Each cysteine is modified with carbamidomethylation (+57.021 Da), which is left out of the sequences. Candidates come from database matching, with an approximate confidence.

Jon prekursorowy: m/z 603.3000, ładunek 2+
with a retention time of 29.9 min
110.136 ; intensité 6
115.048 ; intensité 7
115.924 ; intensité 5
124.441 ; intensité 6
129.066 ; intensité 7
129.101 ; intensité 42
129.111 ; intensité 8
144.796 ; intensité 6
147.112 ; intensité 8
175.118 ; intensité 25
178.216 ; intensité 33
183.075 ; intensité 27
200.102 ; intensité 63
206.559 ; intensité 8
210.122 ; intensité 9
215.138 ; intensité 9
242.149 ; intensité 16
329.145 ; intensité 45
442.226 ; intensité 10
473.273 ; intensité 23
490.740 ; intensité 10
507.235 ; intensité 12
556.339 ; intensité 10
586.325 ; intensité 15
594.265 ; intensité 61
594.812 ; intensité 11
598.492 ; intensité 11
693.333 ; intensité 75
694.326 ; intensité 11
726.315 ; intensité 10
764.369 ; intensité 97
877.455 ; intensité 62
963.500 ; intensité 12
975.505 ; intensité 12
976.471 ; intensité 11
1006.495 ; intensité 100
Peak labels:
175.12 → y1
183.08 → b2-17
200.10 → b2
329.15 → b3
442.23 → b4
507.24 → y4
594.27 → y5
693.33 → y6
764.37 → y7
877.46 → y8
1006.50 → y9
Assignment: AQELAVSTCAR
Certainty: confident, 99%
Chemical formula: C48H84N16O18S; Theoretical neutral mass: 1204.5870 Da; Error: -1.3 ppm; Share of listed intensity explained: 66%; Cleavages seen: 7 of 10; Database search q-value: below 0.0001; From protein: Regulator of G-protein signaling 9-binding protein (RGS9BP, Q6ZS82); Position in protein: 47-57; Precursor neutral mass: 1204.585 Da; Residues whose order the peaks leave open: A1-Q2, T8-A10

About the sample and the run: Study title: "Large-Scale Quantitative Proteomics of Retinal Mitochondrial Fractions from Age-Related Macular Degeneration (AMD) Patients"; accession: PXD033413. The sample derives from Homo sapiens. Experimental condition: material: retinal pigment epithelium, organelle-enriched fraction; clinical group: early AMD (Minnesota Grading System stage 2). Enzyme: trypsin. Measured on Orbitrap Fusion Lumos.